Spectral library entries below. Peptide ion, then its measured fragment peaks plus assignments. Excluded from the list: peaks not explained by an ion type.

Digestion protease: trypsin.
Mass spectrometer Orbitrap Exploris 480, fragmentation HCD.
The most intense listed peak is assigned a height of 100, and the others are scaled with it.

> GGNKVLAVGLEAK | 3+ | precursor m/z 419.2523
m/z: 129.10 | I: 45.8 = y1-H2O
m/z: 147.11 | I: 17.3 = y1
m/z: 218.15 | I: 24.9 = y2
m/z: 329.19 | I: 12.2 = y3-H2O
m/z: 347.19 | I: 12.3 = y3
m/z: 357.19 | I: 9.3 = b4
m/z: 438.25 | I: 12.4 = b5-H2O
m/z: 456.26 | I: 29.3 = b5
m/z: 460.28 | I: 8.0 = y4
m/z: 517.30 | I: 100.0 = y5
m/z: 569.34 | I: 18.1 = b6
m/z: 616.37 | I: 28.2 = y6
m/z: 640.38 | I: 54.5 = b7
m/z: 687.41 | I: 11.7 = y7
Reliability: 0.99